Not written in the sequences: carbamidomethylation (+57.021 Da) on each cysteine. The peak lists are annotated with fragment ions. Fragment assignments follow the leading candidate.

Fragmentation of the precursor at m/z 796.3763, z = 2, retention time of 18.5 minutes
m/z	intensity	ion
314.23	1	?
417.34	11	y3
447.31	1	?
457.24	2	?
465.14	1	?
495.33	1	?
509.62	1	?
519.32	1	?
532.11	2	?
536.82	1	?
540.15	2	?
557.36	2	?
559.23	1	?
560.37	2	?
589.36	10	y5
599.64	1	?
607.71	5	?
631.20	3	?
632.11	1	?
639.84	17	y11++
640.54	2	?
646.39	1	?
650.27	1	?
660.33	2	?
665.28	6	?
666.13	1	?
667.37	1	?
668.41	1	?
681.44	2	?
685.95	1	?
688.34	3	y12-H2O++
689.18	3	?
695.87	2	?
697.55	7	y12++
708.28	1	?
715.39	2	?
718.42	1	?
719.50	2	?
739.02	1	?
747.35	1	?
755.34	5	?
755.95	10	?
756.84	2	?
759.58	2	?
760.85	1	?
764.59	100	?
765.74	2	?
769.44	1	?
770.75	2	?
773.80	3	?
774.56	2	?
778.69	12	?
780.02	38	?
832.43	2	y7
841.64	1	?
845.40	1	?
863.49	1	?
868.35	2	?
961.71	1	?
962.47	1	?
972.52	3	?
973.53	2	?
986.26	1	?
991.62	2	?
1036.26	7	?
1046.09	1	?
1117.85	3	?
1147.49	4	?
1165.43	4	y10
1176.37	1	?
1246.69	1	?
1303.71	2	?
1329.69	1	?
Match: VVDLEGM[Oxidation]NEGDKNR
P(correct): 0.99
Modified residues: oxidation on M7 | Calculated mass: 1590.7308 Da | Mass error: +4.6 ppm | Intensity explained: 16% | Backbone bonds with an ion: 6 of 13 | Neutral mass: 1590.738 Da | Order taken from the database: E5-M7, N8-E9, G10-D11, K12-R14

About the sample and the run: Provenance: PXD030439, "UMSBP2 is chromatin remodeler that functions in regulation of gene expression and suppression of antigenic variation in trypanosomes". Source species: Trypanosoma brucei. Conditions of this sample: material: cell lysate; treatment: affinity pull-down with TbUMSBP2 bait; extract: high-salt eluate, SDS-PAGE gel band, tryptic digest. Peptides were generated by digestion with trypsin. Measured on LTQ Orbitrap (CID). Low-resolution MS/MS; allow 0.5 m/z on fragment masses.